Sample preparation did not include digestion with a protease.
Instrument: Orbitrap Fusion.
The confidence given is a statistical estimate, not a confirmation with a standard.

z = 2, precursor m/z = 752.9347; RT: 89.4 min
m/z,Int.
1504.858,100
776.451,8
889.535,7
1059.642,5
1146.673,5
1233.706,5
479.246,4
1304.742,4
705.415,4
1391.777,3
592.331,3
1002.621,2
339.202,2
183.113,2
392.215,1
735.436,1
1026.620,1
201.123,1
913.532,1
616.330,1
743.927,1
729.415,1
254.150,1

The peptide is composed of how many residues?
The peptide is 16 residues long.

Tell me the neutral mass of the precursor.
By the relation M = (m/z − 1.00728) × 2, M is 1503.855 Da.

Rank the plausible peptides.
ISASSGLIALLSTGSK (99%)

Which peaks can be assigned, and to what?
183.113 = b2-H2O, 201.123 = b2, 254.150 = b3-H2O, 392.215 = y4, 479.246 = y5, 592.331 = y6, 616.330 = b7, 705.415 = y7, 729.415 = b8, 743.927 = parent-H2O²⁺, 776.451 = y8, 889.535 = y9, 913.532 = b10, 1002.621 = y10, 1026.620 = b11, 1059.642 = y11, 1146.673 = y12, 1233.706 = y13, 1304.742 = y14, 1391.777 = y15, 1504.858 = parent

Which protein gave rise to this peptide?
Translocon-associated protein subunit gamma (SSR3, Q9UNL2), residues 170 to 185.

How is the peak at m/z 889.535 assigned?
m/z 889.535 is due to y9, that is, the last 9 residues (IALLSTGSK), charge 1+.

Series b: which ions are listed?
b2, b7, b8, b10 and b11.